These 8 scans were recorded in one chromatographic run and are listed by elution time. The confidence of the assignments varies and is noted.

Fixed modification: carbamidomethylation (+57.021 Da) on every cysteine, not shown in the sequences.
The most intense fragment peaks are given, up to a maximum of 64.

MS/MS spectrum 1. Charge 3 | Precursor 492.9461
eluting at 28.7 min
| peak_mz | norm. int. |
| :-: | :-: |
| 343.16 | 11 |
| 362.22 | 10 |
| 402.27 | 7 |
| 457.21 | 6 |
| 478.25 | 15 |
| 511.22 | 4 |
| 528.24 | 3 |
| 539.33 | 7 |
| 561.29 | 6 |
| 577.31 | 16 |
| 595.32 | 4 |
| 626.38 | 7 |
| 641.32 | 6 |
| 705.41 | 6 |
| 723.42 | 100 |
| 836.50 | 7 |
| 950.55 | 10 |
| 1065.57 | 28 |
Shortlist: {"IANLDNIPSHGVVK": 0.90}
Mods: none
Assignments: y7++ 362.22, y4+ 402.27, y5+ 539.33, int PSHGVV 577.31, b6+ 641.32, y7-H2O+ 705.41, y7+ 723.42, y8+ 836.50, y9+ 950.55, y10+ 1065.57

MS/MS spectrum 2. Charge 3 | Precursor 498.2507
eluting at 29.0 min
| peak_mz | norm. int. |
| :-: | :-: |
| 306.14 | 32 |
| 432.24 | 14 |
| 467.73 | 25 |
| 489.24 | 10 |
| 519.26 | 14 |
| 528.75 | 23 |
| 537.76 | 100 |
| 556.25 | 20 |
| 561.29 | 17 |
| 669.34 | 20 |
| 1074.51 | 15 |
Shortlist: {"SFAIPGNHLGQQSH": 0.90}
Mods: none
Assignments: b3+ 306.14, y9++ 489.24, y10-H2O++ 528.75, y10++ 537.76, y5+ 556.25, y6+ 669.34, y10+ 1074.51

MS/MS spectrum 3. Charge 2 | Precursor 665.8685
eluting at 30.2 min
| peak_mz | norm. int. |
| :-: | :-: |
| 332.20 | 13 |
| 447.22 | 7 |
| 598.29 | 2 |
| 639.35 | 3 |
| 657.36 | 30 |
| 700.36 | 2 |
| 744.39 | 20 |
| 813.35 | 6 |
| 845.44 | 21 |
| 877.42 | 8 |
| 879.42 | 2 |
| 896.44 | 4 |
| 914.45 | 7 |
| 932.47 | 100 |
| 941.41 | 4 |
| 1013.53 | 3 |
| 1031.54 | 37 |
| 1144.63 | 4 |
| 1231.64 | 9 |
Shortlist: {"VSLVSTSPIDGQK": 0.99}
Mods: none
Assignments: y3+ 332.20, y4+ 447.22, y6-H2O+ 639.35, y6+ 657.36, y7+ 744.39, y8+ 845.44, y9-H2O+ 914.45, y9+ 932.47, y10-H2O+ 1013.53, y10+ 1031.54, y11+ 1144.63

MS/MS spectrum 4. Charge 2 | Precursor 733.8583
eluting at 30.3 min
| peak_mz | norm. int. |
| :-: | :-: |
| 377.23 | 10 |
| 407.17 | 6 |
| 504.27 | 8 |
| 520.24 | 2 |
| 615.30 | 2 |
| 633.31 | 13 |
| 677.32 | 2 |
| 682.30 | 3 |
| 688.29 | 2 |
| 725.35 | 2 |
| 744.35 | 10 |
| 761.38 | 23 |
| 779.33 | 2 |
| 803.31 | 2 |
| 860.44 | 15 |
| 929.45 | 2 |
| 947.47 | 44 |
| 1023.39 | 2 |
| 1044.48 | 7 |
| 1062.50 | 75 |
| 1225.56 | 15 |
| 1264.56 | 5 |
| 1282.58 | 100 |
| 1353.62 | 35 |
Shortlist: {"LAGYDSVQEEDLK": 0.99}
Mods: none; From protein: Transketolase-1, chloroplastic (TKL-1, Q8RWV0)
Assignments: y4+ 504.27, b5+ 520.24, y5-H2O+ 615.30, y5+ 633.31, y12++ 677.32, y6-NH3+ 744.35, y6+ 761.38, y7+ 860.44, y8+ 947.47, y9-H2O+ 1044.48, y9+ 1062.50, y10+ 1225.56, y11+ 1282.58, y12+ 1353.62

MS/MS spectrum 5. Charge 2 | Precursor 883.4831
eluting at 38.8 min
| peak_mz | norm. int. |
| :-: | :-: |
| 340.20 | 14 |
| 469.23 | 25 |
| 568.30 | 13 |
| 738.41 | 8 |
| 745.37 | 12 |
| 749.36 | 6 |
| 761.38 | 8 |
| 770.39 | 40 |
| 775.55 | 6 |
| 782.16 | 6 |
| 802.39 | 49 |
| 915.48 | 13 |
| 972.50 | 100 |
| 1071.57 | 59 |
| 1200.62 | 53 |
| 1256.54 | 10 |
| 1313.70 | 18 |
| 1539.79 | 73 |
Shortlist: {"IIPEIEVGLGPCGE[Methyl]LR": 0.75, "IIPEIEVGLGPCGELR[Methyl]": 0.10}
Positional isomers that this scan does not fully resolve.
Assignments, assuming the first: int PEIE 469.23, int PEIEV 568.30, y6+ 745.37, y14-H2O++ 761.38, y14++ 770.39, y7+ 802.39, y8+ 915.48, y9+ 972.50, y10+ 1071.57, y11+ 1200.62, y12+ 1313.70, y14+ 1539.79

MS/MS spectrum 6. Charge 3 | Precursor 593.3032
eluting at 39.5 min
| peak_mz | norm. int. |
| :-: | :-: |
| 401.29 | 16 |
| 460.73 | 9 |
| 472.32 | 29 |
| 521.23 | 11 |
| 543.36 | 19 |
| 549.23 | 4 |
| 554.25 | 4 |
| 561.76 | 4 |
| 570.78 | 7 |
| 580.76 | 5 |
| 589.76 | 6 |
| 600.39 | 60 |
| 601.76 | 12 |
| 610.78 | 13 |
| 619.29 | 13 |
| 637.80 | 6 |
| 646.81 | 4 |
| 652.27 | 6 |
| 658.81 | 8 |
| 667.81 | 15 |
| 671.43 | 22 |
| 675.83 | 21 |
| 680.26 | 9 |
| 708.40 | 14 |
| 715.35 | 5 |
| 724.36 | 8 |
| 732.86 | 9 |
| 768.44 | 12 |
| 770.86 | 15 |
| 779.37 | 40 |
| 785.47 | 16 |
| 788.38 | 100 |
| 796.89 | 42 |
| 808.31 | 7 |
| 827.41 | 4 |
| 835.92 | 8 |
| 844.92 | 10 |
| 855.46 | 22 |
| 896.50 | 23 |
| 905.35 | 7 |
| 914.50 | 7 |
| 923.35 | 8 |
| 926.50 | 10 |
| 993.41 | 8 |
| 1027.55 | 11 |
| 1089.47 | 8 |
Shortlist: {"AIELPNAMENAGAALIR and an aluminium ion in place of three protons (+23.958 Da), position not fixed by the fragments": 0.90}
Assignments: y3+ 401.29, y9-H2O++ 460.73, y4+ 472.32, y5+ 543.36, y11-H2O++ 561.76, y11++ 570.78, y6+ 600.39, y12-NH3++ 619.29, y13-NH3++ 667.81, y7+ 671.43, y14-NH3++ 724.36, y14++ 732.86, y8-NH3+ 768.44, y8+ 785.47, y15-H2O++ 788.38, y16-H2O++ 844.92, b9+ 993.41, b10-H2O+ 1089.47

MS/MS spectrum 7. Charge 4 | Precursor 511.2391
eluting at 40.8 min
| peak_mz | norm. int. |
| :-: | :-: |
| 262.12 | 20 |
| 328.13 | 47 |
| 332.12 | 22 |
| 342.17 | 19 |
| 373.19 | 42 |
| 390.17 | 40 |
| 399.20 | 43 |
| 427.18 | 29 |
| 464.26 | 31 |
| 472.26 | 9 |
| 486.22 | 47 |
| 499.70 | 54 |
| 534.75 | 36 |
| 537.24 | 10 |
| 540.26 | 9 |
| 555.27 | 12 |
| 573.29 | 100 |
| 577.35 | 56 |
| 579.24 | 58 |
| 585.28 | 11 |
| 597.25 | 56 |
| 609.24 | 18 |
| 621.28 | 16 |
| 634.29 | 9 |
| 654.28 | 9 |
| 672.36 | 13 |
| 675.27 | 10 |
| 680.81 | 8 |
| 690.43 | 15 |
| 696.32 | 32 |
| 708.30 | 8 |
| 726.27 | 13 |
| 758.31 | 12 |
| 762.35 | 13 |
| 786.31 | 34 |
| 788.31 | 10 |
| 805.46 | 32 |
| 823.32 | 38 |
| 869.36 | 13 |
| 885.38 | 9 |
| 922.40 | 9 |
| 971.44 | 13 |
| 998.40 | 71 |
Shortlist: {"NNLGWPYEPFQVPDDVK and an aluminium ion in place of three protons (+23.958 Da), position not fixed by the fragments": 0.90}
Assignments: b3+ 342.17, int PFQ 373.19, b4+ 399.20, y8++ 486.22, y9++ 534.75, y5-H2O+ 579.24, b5+ 585.28, y5+ 597.25, int PYEPF 634.29, y11++ 680.81, y6+ 696.32, int PYEPFQ 762.35, y8+ 971.44

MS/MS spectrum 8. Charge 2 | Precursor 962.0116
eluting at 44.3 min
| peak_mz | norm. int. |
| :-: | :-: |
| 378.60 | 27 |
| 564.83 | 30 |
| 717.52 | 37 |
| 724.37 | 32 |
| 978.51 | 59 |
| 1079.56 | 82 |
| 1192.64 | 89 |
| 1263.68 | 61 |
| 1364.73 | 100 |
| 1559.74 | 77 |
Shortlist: {"IPANYTALTPLW[Dioxidation]FLDR": 0.35}
Assignments: y7+ 978.51, y8+ 1079.56, y9+ 1192.64, y10+ 1263.68, y11+ 1364.73

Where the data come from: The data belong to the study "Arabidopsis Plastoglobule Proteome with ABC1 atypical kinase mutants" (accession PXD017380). The sample originates from Arabidopsis thaliana. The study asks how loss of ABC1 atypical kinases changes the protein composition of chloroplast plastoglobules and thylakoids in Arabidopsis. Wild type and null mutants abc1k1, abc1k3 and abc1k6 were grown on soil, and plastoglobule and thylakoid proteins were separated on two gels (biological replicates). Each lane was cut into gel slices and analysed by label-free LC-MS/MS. Experimental condition: strain: Col-0; time: 2.5 weeks growth; medium: soil, 16 hour photoperiod. Digestion protease: trypsin. The peptides were measured on Q Exactive.